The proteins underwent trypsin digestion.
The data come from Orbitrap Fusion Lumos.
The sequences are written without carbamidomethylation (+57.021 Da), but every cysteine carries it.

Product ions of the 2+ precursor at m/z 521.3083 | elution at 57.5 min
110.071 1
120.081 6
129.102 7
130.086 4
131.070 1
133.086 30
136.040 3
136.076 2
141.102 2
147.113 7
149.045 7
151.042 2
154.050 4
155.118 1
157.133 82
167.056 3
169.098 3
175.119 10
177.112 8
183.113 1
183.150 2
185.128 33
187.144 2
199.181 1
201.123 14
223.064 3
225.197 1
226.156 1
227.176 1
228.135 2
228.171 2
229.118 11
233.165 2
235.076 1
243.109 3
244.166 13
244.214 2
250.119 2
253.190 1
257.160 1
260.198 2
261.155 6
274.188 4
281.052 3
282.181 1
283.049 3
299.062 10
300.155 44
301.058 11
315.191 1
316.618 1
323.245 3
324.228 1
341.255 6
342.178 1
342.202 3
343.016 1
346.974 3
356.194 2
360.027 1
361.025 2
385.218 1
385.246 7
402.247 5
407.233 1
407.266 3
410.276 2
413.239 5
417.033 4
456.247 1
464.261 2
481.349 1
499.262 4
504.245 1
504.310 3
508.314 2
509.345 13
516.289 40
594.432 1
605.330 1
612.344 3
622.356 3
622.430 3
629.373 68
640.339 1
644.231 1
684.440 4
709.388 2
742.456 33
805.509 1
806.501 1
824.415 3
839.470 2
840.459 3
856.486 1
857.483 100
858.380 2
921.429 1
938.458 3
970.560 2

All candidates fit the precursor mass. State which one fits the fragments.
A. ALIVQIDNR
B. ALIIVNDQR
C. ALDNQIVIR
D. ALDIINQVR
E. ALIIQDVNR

D fits best.

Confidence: 99%
Fragment assignments:
a2: 157.133
y1: 175.119
b2: 185.128
int. II-CO: 199.181
int. LD-CO: 201.123
int. II: 227.176
int. IN: 228.135
int. LD: 229.118
int. NQ: 243.109
y2-NH3: 257.160
y2: 274.188
b3: 300.155
y5++: 315.191
int. NQV: 342.178
int. LDI: 342.202
int. INQ: 356.194
y3-NH3: 385.218
a4: 385.246
y3: 402.247
b4: 413.239
int. DIIN: 456.247
y4-NH3: 499.262
b5-H2O: 508.314
y4: 516.289
y5-NH3: 612.344
b6-H2O: 622.356
y5: 629.373
y6: 742.456
y7-H2O: 839.470
y7-NH3: 840.459
y7: 857.483
y8: 970.560